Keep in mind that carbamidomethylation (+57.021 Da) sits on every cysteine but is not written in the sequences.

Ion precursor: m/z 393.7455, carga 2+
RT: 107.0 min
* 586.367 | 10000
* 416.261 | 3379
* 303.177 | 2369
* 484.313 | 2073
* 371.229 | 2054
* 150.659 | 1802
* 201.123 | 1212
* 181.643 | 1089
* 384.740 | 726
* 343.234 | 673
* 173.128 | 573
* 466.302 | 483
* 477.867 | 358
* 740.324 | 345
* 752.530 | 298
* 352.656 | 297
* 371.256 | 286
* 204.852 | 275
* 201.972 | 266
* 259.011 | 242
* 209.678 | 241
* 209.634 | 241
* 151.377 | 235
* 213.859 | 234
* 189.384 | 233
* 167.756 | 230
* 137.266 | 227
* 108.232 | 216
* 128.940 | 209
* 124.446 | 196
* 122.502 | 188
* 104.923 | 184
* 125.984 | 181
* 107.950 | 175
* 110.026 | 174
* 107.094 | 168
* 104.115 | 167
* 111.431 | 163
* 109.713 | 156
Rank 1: SIGILGAR 85%
Elemental formula: C34H63N11O10
Monoisotopic mass: 785.4759 Da
Cleavages seen: 3 of 7
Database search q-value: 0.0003
Neutral mass: 785.476 Da
Residues the ladder does not order: S1-I2, G3-I4, G6-R8
Fragment matches:
* 586.367 | 10000 y6
* 416.261 | 3379 y4
* 303.177 | 2369 y3
* 484.313 | 2073 b5
* 371.229 | 2054 b4
* 150.659 | 1802 unknown
* 201.123 | 1212 b2
* 181.643 | 1089 unknown
* 384.740 | 726 precursor-H2O^2
* 343.234 | 673 a4
* 173.128 | 573 a2
* 466.302 | 483 b5-H2O
* 477.867 | 358 unknown
* 740.324 | 345 unknown
* 752.530 | 298 unknown
* 352.656 | 297 unknown
* 371.256 | 286 unknown
* 204.852 | 275 unknown
* 201.972 | 266 unknown
* 259.011 | 242 unknown
* 209.678 | 241 unknown
* 209.634 | 241 unknown
* 151.377 | 235 unknown
* 213.859 | 234 unknown
* 189.384 | 233 unknown
* 167.756 | 230 unknown
* 137.266 | 227 unknown
* 108.232 | 216 unknown
* 128.940 | 209 unknown
* 124.446 | 196 unknown
* 122.502 | 188 unknown
* 104.923 | 184 unknown
* 125.984 | 181 unknown
* 107.950 | 175 unknown
* 110.026 | 174 unknown
* 107.094 | 168 unknown
* 104.115 | 167 unknown
* 111.431 | 163 unknown
* 109.713 | 156 unknown

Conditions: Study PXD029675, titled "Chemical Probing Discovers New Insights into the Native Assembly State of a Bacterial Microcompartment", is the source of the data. Sampled organism(s): Salmonella enterica subsp. enterica serovar Typhimurium str. LT2. Recorded for this sample: strain: LT2; treatment: DSSO cross-linker. Proteolytic enzyme: trypsin. Instrument: Orbitrap Fusion Lumos (fragmentation by CID).